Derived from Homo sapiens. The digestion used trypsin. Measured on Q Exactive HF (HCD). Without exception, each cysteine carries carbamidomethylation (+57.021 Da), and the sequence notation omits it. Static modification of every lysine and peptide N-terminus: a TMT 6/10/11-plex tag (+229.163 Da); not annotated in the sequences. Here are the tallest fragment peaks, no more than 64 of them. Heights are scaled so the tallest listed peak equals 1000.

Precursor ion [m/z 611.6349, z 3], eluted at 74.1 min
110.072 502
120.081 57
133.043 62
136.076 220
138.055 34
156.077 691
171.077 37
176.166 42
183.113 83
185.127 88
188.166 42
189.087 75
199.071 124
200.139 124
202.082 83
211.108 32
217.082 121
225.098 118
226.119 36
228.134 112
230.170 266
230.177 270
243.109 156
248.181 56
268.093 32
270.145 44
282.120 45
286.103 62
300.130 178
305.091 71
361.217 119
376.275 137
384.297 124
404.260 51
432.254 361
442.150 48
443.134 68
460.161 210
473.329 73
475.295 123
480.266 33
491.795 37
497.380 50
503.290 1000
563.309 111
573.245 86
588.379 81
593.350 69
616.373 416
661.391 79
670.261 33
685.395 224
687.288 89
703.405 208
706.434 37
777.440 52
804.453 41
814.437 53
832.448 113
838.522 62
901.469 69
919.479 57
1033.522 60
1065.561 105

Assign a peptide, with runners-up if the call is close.
MAAISESNINLCGSH, almost certain, 99%

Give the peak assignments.
- 110.07: imm. H
- 133.04: imm. C(cam)
- 156.08: y1
- 185.13: int(AI)
- 189.09: int(SE-CO)
- 199.07: int(SE-H2O)
- 200.14: int(NI-CO)
- 202.08: int(SN)
- 217.08: int(SE)
- 225.10: y2-H2O
- 228.13: int(NI)
- 230.17: tag ion
- 243.11: y2
- 282.12: y3-H2O
- 300.13: y3
- 305.09: int(CGS)
- 361.22: b1
- 404.26: a2
- 432.25: b2
- 442.15: y4-H2O
- 460.16: y4
- 475.30: a3
- 503.29: b3
- 573.25: y5
- 588.38: a4
- 616.37: b4
- 670.26: y6-NH3
- 685.40: b5-H2O
- 687.29: y6
- 703.41: b5
- 804.45: a6
- 814.44: b6-H2O
- 832.45: b6
- 901.47: b7-H2O
- 919.48: b7
- 1033.52: b8